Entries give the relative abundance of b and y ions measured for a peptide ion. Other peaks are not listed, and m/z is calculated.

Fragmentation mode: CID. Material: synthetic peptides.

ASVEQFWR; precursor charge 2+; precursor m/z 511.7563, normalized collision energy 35
159.076	5	b2
175.119	22	y1
258.145	9	b3
318.666	3	y4(2+)
361.198	51	y2
383.188	6	y5(2+)
387.187	24	b4
432.722	100	y6(2+)
476.238	15	y7(2+)
508.267	7	y3
636.325	62	y4
662.314	14	b6
765.368	83	y5
848.394	11	b7
864.436	25	y6

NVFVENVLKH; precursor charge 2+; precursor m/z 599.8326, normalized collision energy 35
214.119	9	b2
284.172	5	y2
305.687	8	y5(2+)
361.187	26	b3
397.256	6	y3
419.743	3	y7(2+)
460.255	7	b4
493.277	100	y8(2+)
496.324	29	y4
522.298	2	b9(2+)
542.811	15	y9(2+)
589.298	4	b5
610.367	8	y5
703.341	5	b6
739.410	25	y6
802.409	20	b7
838.478	31	y7
915.493	14	b8
985.547	63	y8
1043.588	10	b9

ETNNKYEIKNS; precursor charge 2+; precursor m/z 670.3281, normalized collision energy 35
220.093	16	y2
348.188	37	y3
441.240	8	y7(2+)
459.183	3	b4
461.272	39	y4
498.261	5	y8(2+)
555.283	53	y9(2+)
560.785	29	b9(2+)
587.278	8	b5
590.314	11	y5
605.807	42	y10(2+)
617.807	100	b10(2+)
750.342	13	b6
753.378	34	y6
879.384	55	b7
881.473	11	y7
992.468	92	b8
995.516	8	y8
1109.559	5	y9
1120.563	45	b9

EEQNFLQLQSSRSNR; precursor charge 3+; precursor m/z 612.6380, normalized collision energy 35
259.092	1	b2
310.167	3	y5(2+)
353.683	20	y6(2+)
376.194	2	y3
417.712	24	y7(2+)
474.254	57	y8(2+)
538.284	100	y9(2+)
594.826	35	y10(2+)
648.262	2	b5
668.360	41	y11(2+)
725.381	38	y12(2+)
761.346	1	b6
789.411	15	y13(2+)
853.932	2	y14(2+)

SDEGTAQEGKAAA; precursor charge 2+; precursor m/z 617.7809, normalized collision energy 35
203.066	1	b2
232.129	2	y3
332.109	2	b3
360.224	2	y4
417.246	10	y5
490.178	5	b5
502.220	3	b10(2+)
516.751	11	y11(2+)
537.739	35	b11(2+)
546.288	14	y6
561.215	6	b6
573.257	100	b12(2+)
574.265	40	y12(2+)
674.347	7	y7
689.274	5	b7
745.384	9	y8
818.316	10	b8
846.432	3	y9
875.338	2	b9
903.453	7	y10
1003.433	12	b10
1032.496	2	y11
1074.470	16	b11

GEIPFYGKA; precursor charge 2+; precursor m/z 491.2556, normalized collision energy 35
187.071	10	b2
275.171	3	y3
300.155	30	b3
341.682	6	y6(2+)
397.208	1	b4
398.224	19	y7(2+)
438.235	3	y4
446.732	4	b8(2+)
544.277	2	b5
585.303	1	y5
682.356	100	y6
707.340	4	b6
795.440	8	y7
892.456	2	b8

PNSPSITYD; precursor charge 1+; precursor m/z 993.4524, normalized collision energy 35
299.135	2	b3
511.240	4	y4
596.304	33	b6
598.272	1	y5
695.325	48	y6
697.352	30	b7
782.357	21	y7
860.415	100	b8
896.400	2	y8

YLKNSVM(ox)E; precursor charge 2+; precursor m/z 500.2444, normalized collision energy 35
148.060	4	y1
277.155	35	b2
295.096	49	y2
394.164	23	y3
405.250	3	b3
418.713	3	y7(2+)
426.718	39	b7(2+)
481.196	2	y4
519.293	3	b4
595.239	8	y5
606.325	3	b5
705.393	53	b6
723.334	100	y6
836.418	7	y7
852.428	22	b7